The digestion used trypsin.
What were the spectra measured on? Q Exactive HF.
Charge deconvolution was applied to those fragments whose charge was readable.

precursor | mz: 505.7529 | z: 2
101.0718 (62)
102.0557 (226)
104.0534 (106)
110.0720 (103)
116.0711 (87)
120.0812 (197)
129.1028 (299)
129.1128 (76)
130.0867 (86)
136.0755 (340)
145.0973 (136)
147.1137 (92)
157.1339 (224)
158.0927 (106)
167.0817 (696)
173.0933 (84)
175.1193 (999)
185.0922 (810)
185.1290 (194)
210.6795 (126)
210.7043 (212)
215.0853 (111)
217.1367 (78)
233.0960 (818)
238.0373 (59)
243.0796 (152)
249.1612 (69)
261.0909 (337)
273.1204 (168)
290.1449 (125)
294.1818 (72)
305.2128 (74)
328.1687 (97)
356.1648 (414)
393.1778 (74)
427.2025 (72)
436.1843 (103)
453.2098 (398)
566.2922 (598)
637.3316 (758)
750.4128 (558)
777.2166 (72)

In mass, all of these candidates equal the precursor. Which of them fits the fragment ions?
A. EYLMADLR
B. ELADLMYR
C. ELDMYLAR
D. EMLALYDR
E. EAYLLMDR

D
Ion matches (b and y): 1 for A, 1 for B, 1 for C, 7 for D and 2 for E.

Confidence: 0.99
Labelled peaks: 102.0557: a1; 104.0534: immonium M; 129.1128: immonium R; 136.0755: immonium Y; 157.1339: int LA-28; 158.0927: y1-17; 175.1193: y1; 185.1290: int LA; 233.0960: a2; 243.0796: b2-18; 261.0909: b2; 273.1204: y2-17; 290.1449: y2; 356.1648: b3-18; 427.2025: b4-18; 436.1843: y3-17; 453.2098: y3; 566.2922: y4; 637.3316: y5; 750.4128: y6